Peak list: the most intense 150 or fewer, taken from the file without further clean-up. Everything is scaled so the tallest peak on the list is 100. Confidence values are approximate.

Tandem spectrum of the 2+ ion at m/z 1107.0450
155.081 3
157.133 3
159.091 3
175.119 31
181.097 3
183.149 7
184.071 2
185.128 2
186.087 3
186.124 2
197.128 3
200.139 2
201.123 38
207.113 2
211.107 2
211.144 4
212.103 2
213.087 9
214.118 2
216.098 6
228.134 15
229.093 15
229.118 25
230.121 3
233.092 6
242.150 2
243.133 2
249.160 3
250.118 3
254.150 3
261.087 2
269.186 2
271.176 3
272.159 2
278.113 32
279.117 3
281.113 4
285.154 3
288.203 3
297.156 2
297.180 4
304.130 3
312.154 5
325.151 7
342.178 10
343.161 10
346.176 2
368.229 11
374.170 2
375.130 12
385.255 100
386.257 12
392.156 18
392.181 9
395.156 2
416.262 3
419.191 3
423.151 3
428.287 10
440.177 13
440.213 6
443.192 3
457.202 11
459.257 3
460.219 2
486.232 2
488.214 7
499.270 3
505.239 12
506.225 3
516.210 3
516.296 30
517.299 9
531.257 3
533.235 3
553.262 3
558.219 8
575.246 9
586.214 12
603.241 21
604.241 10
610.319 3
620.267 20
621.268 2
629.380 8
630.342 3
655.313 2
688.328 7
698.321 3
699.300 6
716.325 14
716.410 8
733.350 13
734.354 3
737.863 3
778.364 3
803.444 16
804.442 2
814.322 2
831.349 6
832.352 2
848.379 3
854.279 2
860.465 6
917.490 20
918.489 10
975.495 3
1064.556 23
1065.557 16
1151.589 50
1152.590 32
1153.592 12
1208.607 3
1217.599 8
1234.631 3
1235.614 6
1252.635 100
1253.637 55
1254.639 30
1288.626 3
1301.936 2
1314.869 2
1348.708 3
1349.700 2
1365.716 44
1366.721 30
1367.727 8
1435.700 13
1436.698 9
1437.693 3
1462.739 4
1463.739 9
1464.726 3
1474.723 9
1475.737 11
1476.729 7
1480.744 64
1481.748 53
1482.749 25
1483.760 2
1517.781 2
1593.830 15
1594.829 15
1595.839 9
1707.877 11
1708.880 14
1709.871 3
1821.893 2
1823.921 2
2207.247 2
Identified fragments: 175.119 y1 +R | 288.203 y2 +L | 385.255 y3 +P | 516.296 y4 +M | 629.380 y5 +L | 716.410 y6 +S | 803.444 y7 +S | 917.490 y8 +N | 1064.556 y9 +F | 1151.589 y10 +S | 1252.635 y11 +T | 1365.716 y12 +I | 1480.744 y13 +D | 1593.830 y14 +L | 1707.877 y15 +N | 229.118 b2 +DI | 392.181 b3 +Y | 506.225 b4 +N | 620.267 b5 +N | 733.350 b6 +L | 848.379 b7 +D | 271.176 y2-NH3 | 368.229 y3-NH3 | 499.270 y4-NH3 | 1234.631 y11-H2O | 1235.614 y11-NH3 | 1462.739 y13-H2O | 211.107 b2-H2O | 374.170 b3-H2O | 488.214 b4-H2O | 603.241 b5-NH3 | 716.325 b6-NH3 | 831.349 b7-NH3 | 201.123 a2 | 183.149 internal-PL-CO | 200.139 internal-NL-CO | 211.144 internal-PL | 228.134 internal-NL | 229.093 internal-NN | 250.118 internal-YN-CO | 278.113 internal-YN | 342.178 internal-NNL | 343.161 internal-NLD | 392.156 internal-YNN | 457.202 internal-NNLD | 505.239 internal-IYNN | 230.121 b2 iso1 | 279.117 internal-YN iso1 | 386.257 y3 iso1 | 517.299 y4 iso1 | 604.241 b5-NH3 iso1 | 621.268 b5 iso1 | 734.354 b6 iso1 | 804.442 y7 iso1 | 832.352 b7-NH3 iso1 | 918.489 y8 iso1 | 1065.557 y9 iso1 | 1152.590 y10 iso1 | 1153.592 y10 iso2 | 1253.637 y11 iso1 | 1254.639 y11 iso2 | 1366.721 y12 iso1 | 1367.727 y12 iso2 | 1481.748 y13 iso1 | 1482.749 y13 iso2 | 1483.760 y13 iso3 | 1594.829 y14 iso1 | 1595.839 y14 iso2 | 1708.880 y15 iso1 | 1709.871 y15 iso2
Peptide call: DIYNNLDITSFNSSLMPLR (very strong)
Precursor error: -3.6 ppm
Explained intensity: 78%
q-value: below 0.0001
Neutral mass: 2212.075 Da
Order not fixed by the main ion series: D1-I2

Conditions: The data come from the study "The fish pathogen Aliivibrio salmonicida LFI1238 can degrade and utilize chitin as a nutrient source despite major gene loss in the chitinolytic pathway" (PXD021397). The sample was prepared from Aliivibrio salmonicida LFI1238. Sample conditions: strain: LFI1238; medium: minimal medium with 1% beta-chitin as sole carbon source; time: mid-exponential phase. Peptides were generated by digestion with trypsin. Acquisition: HCD on Q Exactive.